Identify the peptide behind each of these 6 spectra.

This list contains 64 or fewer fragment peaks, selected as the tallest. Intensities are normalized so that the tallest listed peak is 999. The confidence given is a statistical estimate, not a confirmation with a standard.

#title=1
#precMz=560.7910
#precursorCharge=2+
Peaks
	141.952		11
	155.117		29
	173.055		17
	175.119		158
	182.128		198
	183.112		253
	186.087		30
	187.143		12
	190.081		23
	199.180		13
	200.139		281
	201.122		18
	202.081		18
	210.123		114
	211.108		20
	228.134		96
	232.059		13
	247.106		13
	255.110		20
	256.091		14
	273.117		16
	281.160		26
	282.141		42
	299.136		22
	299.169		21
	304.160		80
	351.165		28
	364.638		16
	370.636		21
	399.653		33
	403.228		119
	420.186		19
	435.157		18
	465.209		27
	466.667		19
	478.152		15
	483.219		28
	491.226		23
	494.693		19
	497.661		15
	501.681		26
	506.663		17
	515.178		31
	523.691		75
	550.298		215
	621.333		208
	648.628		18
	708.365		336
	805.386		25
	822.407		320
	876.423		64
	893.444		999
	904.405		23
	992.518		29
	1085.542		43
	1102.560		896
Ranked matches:
- QVANSAFVER (prob. 0.99)
Chemical formula: C48H77N15O16
Neutral mass: 1119.567 Da
Peptide ends: one end was not made by the enzyme
Labelled peaks:
175.119,y1
304.160,y2
403.228,y3
550.298,y4
621.333,y5
708.365,y6
822.407,y7
893.444,y8
992.518,y9
228.134,b2
299.169,b3
805.386,y7-NH3
876.423,y8-NH3
210.123,b2-H2O
211.108,b2-NH3
281.160,b3-H2O
282.141,b3-NH3
483.219,b5-NH3
200.139,a2
186.087,internal-AN
202.081,internal-NS
255.110,internal-ANS-H2O
273.117,internal-ANS
420.186,internal-NSAF

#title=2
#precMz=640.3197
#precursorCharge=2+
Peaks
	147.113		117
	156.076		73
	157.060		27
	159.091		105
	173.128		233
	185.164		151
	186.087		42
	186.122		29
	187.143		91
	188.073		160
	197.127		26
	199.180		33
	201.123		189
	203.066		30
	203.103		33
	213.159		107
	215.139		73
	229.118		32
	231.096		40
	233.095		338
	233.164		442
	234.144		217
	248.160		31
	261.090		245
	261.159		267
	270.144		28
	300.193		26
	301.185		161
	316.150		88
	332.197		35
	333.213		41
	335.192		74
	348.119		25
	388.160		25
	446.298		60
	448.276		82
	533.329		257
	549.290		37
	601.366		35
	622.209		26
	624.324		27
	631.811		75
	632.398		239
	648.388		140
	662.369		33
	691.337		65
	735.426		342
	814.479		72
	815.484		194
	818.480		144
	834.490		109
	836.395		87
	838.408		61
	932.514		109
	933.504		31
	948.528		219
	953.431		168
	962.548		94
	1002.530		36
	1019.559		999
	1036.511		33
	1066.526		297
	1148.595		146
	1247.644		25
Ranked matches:
- MESNWVSLVSK (prob. 0.99)
Chemical formula: C56H90N14O18S
Species: Homo sapiens
Neutral mass: 1278.625 Da
Peptide ends: one end was not made by the enzyme
Labelled peaks:
147.113,y1
234.144,y2
333.213,y3
446.298,y4
533.329,y5
632.398,y6
818.480,y7
932.514,y8
1019.559,y9
1148.595,y10
261.090,b2
348.119,b3
1002.530,y9-NH3
233.095,a2
631.811,prec-NH3^2
173.128,internal-SL-CO
185.164,internal-LV-CO
201.123,internal-SL
213.159,internal-LV
300.193,internal-VSL
388.160,internal-SNW
159.091,W immonium

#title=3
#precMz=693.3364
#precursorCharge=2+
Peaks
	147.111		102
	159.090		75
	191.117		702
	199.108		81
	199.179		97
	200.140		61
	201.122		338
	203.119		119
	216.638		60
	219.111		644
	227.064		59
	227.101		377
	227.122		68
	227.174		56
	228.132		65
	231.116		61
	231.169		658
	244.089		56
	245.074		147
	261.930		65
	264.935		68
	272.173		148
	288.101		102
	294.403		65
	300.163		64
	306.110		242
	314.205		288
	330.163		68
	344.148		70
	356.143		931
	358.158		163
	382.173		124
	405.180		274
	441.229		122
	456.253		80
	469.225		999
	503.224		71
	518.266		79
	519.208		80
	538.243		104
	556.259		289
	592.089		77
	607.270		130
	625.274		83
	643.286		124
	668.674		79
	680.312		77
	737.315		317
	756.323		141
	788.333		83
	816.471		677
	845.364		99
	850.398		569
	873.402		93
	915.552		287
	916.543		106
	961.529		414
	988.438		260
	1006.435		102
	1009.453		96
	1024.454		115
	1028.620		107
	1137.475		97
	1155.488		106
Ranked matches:
- AFYPEEISSMVL (prob. 0.99)
Chemical formula: C64H96N12O20S
Neutral mass: 1384.658 Da
Peptide ends: one end was not made by the enzyme
Labelled peaks:
231.169,y2
219.111,b2
382.173,b3
737.315,b6
850.398,b7
1024.454,b9
1155.488,b10
518.266,y5-H2O
1006.435,b9-H2O
1137.475,b10-H2O
191.117,a2
288.101,internal-SSM-H2O
306.110,internal-SSM
330.163,internal-EIS
356.143,internal-PEE
405.180,internal-SSMV
469.225,internal-PEEI
519.208,internal-YPEE
556.259,internal-PEEIS
643.286,internal-PEEISS

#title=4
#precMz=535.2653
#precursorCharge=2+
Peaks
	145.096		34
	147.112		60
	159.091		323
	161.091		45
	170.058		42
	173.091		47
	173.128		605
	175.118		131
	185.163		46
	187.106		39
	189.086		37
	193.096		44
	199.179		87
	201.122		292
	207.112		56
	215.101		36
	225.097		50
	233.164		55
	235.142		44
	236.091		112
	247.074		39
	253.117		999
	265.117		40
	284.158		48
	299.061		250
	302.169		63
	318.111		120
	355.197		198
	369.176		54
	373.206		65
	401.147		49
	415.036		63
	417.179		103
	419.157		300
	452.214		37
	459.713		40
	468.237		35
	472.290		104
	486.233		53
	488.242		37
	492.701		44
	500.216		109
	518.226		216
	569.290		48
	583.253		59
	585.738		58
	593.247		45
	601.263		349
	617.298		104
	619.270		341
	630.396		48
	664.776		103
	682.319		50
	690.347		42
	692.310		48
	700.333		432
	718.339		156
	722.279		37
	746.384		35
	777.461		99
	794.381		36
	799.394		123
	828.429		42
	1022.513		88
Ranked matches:
- TVTAMDVVYA (prob. 0.99)
Chemical formula: C47H76N10O16S
Species: Homo sapiens
Neutral mass: 1068.516 Da
Peptide ends: one end was not made by the enzyme
Labelled peaks:
253.117,y2
201.122,b2
302.169,b3
373.206,b4
619.270,b6
718.339,b7
284.158,b3-H2O
355.197,b4-H2O
486.233,b5-H2O
601.263,b6-H2O
700.333,b7-H2O
799.394,b8-H2O
173.128,a2
690.347,a7
145.096,internal-TA-CO
173.091,internal-TA
187.106,internal-DV-CO
215.101,internal-DV
247.074,internal-MD
318.111,internal-AMD
417.179,internal-AMDV
419.157,internal-TAMD

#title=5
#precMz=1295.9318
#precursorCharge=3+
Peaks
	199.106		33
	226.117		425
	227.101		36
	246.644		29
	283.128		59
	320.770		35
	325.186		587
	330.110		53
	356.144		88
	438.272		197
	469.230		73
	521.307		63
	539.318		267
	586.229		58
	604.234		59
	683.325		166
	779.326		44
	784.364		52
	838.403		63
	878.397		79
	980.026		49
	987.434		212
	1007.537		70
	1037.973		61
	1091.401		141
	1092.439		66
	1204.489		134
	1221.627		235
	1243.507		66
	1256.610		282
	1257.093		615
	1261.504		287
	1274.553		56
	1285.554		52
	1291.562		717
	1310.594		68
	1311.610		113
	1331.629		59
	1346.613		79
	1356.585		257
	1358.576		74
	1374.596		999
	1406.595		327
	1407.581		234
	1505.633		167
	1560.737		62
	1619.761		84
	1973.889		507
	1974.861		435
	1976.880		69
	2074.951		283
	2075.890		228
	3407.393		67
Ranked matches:
- EAM(ox)QQADDWLGIPQVITPEEIVDPNVDEHSVMTY (prob. 0.90)
Chemical formula: C169H257N41O60S2
Species: Homo sapiens
Neutral mass: 3884.774 Da
Peptide ends: one end was not made by the enzyme
Labelled peaks:
283.128,y2
1291.562,y11
1406.595,y12
1505.633,y13
1973.889,y17
987.434,y17^2
2074.951,y18
1037.973,y18^2
1256.610,y22^2
604.234,b5
1091.401,b9
1204.489,b10
1261.504,b11
1374.596,b12
1274.553,y11-NH3
330.110,b3-H2O
586.229,b5-H2O
1243.507,b11-H2O
1310.594,b12-CH4SO
1356.585,b12-H2O
199.106,internal-TP
226.117,internal-PQ
227.101,internal-PE
325.186,internal-PQV
356.144,internal-PEE
438.272,internal-IPQV
469.230,internal-PEEI
539.318,internal-PQVIT
683.325,internal-PEEIVD

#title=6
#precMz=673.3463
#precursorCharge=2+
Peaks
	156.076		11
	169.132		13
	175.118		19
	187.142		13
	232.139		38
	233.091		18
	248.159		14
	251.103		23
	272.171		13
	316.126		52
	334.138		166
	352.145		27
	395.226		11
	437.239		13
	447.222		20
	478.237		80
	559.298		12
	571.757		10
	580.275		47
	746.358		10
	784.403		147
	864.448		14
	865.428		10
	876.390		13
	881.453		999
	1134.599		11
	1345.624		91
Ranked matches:
- YSTLPPQQQQR (prob. 0.99)
Chemical formula: C58H92N18O19
Species: Homo sapiens
Neutral mass: 1344.678 Da
Peptide ends: one end was not made by the enzyme
Labelled peaks:
175.118,y1
559.298,y4
784.403,y6
881.453,y7
251.103,b2
352.145,b3
864.448,y7-NH3
233.091,b2-H2O
334.138,b3-H2O
447.222,b4-H2O

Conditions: organism=Homo sapiens. Protein cleavage by trypsin. The peptides were measured on Q Exactive. Charge deconvolution was applied to those fragments whose charge was readable.